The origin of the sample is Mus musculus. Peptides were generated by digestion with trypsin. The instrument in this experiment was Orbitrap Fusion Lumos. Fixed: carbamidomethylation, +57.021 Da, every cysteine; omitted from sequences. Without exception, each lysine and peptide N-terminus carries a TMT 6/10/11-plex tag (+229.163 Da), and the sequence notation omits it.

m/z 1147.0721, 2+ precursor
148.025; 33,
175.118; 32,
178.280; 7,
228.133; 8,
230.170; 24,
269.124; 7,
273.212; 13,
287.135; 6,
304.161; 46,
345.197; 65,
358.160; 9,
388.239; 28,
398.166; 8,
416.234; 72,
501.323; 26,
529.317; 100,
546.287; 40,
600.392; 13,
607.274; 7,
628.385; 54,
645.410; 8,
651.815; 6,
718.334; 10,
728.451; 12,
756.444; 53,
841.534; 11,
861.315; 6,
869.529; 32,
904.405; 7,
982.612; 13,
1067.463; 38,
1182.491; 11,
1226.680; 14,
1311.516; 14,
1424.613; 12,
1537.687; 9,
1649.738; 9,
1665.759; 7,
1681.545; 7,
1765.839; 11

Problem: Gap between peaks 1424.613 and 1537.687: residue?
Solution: For a gap of 113.074, the match is leucine or isoleucine (L/I), with residue mass 113.084.

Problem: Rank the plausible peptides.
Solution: DALVQLIEDYGEGDIEER, probability 99%

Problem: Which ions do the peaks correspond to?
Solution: 529.317 (b3), 416.234 (b2), 345.197 (b1), 628.385 (b4), 756.444 (b5), 304.161 (y2), 546.287 (y4), 1067.463 (y9), 869.529 (b6), 175.118 (y1), 388.239 (a2), 501.323 (a3), 230.170 (whole tag), 1226.680 (b9), 982.612 (b7), 600.392 (a4), 1424.613 (y12), 728.451 (a5), 841.534 (a6), 1182.491 (y10), 718.334 (y6), 1537.687 (y13), 358.160 (internal IED), 228.133 (internal VQ), 1665.759 (y14), 904.405 (y8), 287.135 (y2-17)